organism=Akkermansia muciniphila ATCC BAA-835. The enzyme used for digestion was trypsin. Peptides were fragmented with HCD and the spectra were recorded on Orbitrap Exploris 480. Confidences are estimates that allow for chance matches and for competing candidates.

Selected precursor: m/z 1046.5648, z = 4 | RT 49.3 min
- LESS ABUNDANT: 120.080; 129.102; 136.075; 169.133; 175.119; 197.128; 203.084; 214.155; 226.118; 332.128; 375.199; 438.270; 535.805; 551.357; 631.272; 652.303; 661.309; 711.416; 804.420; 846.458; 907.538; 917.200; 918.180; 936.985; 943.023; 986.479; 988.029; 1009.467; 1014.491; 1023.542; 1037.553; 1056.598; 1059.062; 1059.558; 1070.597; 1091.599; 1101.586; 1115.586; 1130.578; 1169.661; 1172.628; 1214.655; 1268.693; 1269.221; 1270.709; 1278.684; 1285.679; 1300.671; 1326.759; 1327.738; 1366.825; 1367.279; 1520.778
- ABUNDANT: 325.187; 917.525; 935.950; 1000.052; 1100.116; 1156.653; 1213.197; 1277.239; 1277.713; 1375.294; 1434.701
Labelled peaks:
175.12,y1
375.20,y3
943.02,y16(2+)
1000.05,y17(2+)
1056.60,y18(2+)
1100.12,y19(2+)
1156.65,y20(2+)
1213.20,y21(2+)
1277.24,y22(2+)
1326.76,y23(2+)
1375.29,y24(2+)
917.20,y24(3+)
1327.74,y35(3+)
203.08,b2
332.13,b3
631.27,b6
1009.47,b9
661.31,b12(2+)
1434.70,b13
1091.60,y19-NH3(2+)
1268.69,y22-NH3(2+)
652.30,b12-H2O(2+)
169.13,internal-PV-CO
197.13,internal-PV
226.12,internal-PQ
325.19,internal-PVQ
438.27,internal-LPVQ
551.36,internal-PVQIL
136.08,Imm-Y
Putative peptide: MAEEGLSKYPQSLPVQILSLNTITVLLDKNRLQDAER
Posterior probability: 90%
Mods: none
Mass error: -1.4 ppm
Share of listed intensity explained: 58%
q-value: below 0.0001
Protein: TPR repeat-containing protein (Amuc_0466, B2UNJ2)
Measured neutral mass: 4182.230 Da
Order taken from the database: M1-A2, E4-L6, S7-Y9, P10-S12, T22-D34, A35-E36